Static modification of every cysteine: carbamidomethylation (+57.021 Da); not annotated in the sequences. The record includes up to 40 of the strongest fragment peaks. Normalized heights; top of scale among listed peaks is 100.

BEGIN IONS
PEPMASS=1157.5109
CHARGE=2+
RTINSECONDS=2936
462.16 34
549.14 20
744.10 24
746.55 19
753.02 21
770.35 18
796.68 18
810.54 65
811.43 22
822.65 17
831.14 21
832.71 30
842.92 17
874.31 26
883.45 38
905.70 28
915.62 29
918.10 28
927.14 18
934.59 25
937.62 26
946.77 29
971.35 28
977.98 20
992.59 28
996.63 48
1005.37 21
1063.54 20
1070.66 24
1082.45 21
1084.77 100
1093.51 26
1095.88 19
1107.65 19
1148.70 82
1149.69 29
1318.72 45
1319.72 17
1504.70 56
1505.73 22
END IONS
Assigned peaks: b20^2 at 1084.77, p-18^2 at 1148.70, y7 at 810.54, b14 at 1504.70, y9 at 996.63, b12 at 1318.72, b17^2 at 883.45, y3 at 462.16, y17^2 at 946.77, y16^2 or b18-18^2 at 918.10, y10-18 at 1093.51, y7 M+1 at 811.43, b14 M+1 at 1505.73, b14^2 at 753.02, y19^2 at 1063.54, y4 at 549.14, b7-18 at 746.55, b18^2 at 927.14, b12 M+1 at 1319.72
Plausible peptides:
1. TSAYGHFGREPDADGGFSWEK, 0.90
PTMs: none
Elemental formula: C103H140N28O34
Explained intensity: 59%
Backbone bonds with an ion: 7 of 20
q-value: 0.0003
From protein: S-adenosylmethionine synthase (metK, A9W731)
Taxon: Methylorubrum extorquens
Measured neutral mass: 2313.007 Da

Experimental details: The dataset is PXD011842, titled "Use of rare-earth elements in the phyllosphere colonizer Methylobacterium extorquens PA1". Organism of origin: Methylorubrum extorquens PA1. Conditions of this sample: strain: PA1; material: bacterial cells. Proteins were cut into peptides with trypsin. Data were collected with HCD fragmentation on Orbitrap Fusion. Fragment tolerance: 0.5 m/z.